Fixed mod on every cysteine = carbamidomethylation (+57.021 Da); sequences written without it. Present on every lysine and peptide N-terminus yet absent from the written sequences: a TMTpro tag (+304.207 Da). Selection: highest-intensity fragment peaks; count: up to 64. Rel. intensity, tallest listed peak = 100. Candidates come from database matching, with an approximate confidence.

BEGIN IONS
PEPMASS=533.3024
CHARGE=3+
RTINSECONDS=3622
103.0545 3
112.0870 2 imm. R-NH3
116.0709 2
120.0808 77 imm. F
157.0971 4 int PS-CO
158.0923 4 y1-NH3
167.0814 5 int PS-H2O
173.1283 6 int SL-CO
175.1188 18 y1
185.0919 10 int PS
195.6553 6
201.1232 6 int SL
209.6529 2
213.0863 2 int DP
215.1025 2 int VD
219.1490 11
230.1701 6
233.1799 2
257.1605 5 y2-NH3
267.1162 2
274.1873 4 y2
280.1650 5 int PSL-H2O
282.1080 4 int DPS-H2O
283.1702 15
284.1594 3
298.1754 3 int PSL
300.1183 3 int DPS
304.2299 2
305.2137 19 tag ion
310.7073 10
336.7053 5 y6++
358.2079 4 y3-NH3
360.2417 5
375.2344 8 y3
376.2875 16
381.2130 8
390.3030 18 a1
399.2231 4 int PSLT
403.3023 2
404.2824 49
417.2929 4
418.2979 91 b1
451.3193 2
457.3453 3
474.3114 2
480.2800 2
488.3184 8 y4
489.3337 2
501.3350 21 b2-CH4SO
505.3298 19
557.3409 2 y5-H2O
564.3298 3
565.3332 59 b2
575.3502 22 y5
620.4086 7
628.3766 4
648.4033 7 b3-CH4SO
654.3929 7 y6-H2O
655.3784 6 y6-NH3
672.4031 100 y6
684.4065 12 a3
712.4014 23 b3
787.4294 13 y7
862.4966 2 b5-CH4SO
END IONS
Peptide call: IM[+15.9949]FVDPSLTVR, very strong
Modified residues: oxidation on M2; Elemental formula: C66[13C]7H121N15[15N]2O20S; Share of listed intensity explained: 76%; Backbone bonds with an ion: 10 of 10; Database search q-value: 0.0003; Measured neutral mass: 1596.885 Da; Residues the ladder does not order: none

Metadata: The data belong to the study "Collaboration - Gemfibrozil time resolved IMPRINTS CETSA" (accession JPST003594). Biological source: Homo sapiens. The sample: strain: PC3; fraction: 18. Digestion: trypsin. Instrument used: Q Exactive. Fragmentation used: HCD.